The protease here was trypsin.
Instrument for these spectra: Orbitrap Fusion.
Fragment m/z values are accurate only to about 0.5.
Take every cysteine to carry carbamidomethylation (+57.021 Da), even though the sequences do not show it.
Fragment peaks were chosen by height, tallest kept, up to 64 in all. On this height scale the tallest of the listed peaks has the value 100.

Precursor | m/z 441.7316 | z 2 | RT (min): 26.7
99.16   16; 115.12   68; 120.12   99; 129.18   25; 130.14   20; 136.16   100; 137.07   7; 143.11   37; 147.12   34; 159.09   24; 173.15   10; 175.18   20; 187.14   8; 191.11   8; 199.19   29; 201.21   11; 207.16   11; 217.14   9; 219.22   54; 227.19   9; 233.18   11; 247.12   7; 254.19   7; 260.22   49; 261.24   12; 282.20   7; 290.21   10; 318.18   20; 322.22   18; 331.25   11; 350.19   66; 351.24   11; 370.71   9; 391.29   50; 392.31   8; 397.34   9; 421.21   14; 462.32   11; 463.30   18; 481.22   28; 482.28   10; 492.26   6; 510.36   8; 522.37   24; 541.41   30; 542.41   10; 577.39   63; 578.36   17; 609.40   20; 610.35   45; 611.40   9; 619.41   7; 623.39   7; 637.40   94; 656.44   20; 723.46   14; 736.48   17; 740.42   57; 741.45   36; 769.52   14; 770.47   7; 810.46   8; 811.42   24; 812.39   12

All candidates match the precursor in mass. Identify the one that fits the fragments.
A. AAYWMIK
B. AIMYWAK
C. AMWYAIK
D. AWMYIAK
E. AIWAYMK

A, peptide AAYWMIK. Matched b and y ion counts: 11 for A, 3 for B, 6 for C, 4 for D and 3 for E.

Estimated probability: 0.99
Fragment matches: a2 = 115.12, y1-H2O = 129.18, immonium Y = 136.16, b2 = 143.11, y1 = 147.12, immonium W = 159.09, y2 = 260.22, y5++ = 370.71, y3 = 391.29, y3 isotope = 392.31, b4 = 492.26, y4 = 577.39, y4 isotope = 578.36, b5 = 623.39, b6 = 736.48, y5 = 740.42, y5 isotope = 741.45, y6 = 811.42, y6 isotope = 812.39